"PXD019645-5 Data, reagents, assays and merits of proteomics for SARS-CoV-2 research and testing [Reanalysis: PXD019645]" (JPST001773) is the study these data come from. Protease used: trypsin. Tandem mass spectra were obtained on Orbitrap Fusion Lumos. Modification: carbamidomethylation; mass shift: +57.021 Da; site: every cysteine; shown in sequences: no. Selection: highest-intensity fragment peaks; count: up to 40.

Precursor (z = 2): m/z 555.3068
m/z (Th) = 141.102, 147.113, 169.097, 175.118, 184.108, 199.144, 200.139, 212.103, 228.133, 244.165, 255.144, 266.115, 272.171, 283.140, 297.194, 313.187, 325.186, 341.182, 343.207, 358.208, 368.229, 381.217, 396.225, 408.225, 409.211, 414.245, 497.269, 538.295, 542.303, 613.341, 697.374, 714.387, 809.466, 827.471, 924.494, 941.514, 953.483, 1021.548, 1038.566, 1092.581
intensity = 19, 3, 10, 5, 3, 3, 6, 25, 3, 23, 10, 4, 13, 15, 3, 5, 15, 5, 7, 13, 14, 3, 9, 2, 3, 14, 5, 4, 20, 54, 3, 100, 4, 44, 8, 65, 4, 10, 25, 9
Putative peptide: APNLTAQAAPR (near certain, 99%)
Mods: none | Monoisotopic mass: 1108.5989 Da | Bonds covered: 10 of 10 | Neutral mass: 1108.599 Da
Fragment ions: 141.102 a2+, 169.097 b2+, 175.118 y1+, 184.108 PN-CO internal, 200.139 NL-CO internal, 212.103 PN internal, 228.133 NL internal, 255.144 a3+, 266.115 b3-NH3+, 272.171 y2+, 283.140 b3+, 325.186 PNL internal, 343.207 y3+, 368.229 a4+, 396.225 b4+, 414.245 y4+, 497.269 b5+, 542.303 y5+, 613.341 y6+, 714.387 y7+, 809.466 y8-H2O+, 827.471 y8+, 924.494 y9-NH3+, 941.514 y9+, 1021.548 y10-NH3+, 1038.566 y10+